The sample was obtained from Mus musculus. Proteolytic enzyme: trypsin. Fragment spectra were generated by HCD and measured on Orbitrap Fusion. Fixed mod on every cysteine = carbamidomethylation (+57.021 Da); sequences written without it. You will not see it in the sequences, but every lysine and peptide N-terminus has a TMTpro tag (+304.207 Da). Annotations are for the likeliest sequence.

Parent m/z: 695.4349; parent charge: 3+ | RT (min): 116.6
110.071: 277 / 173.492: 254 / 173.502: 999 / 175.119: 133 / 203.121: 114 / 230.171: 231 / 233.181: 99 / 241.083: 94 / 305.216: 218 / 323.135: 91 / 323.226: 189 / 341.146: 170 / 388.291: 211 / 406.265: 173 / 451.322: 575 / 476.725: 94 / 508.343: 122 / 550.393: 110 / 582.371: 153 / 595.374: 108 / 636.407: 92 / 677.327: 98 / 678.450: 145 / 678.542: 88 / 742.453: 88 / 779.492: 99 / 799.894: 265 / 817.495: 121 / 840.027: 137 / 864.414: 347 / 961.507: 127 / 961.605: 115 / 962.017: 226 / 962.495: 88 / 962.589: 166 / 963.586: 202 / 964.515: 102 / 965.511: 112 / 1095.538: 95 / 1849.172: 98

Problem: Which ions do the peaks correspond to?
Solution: 451.322 = y1 | 550.393 = y2 | 678.450 = y4 | 779.492 = y5 | 840.027 = y11²⁺ | 406.265 = b1 | 582.371 = b5²⁺ | 817.495 = b11²⁺ | 305.216 = whole tag

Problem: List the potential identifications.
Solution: TPIKDAATGAVK
How sure: high, 99%
Other possibilities: none

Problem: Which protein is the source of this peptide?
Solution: Very long-chain specific acyl-CoA dehydrogenase, mitochondrial (Acadvl, P50544), residues 266 to 277.

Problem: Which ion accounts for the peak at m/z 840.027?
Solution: At m/z 840.027: y11²⁺, corresponding to the last 11 residues (PIKDAATGAVK), charge 2+.

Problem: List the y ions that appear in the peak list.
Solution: y1, y2, y4, y5 and y11.